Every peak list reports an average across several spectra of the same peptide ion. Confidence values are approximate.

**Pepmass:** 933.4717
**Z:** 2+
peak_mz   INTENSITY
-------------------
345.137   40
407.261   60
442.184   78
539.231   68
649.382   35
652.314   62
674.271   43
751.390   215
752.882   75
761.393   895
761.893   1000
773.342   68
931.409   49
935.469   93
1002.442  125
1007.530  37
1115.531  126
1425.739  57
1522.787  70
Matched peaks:
761.89 → y14^2+ 13C
761.39 → y14^2+
751.39 → b8
1115.53 → y10
1002.44 → y9
442.18 → b5
752.88 → y14-17^2+
539.23 → b6
773.34 → y6
652.31 → b7
407.26 → internal-PPLV
931.41 → y8
674.27 → y5
345.14 → b4
Leading candidate: ASGEPPLVLAASVHC[Carbamidomethyl]AMR
How sure: near certain
Alternative assignments: none in contention
Modifications: carbamidomethylation on C15 | Elemental formula: C79H132N24O24S2 | Share of listed intensity explained: 91%

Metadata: Sample: Zea mays. Fragmented using CID.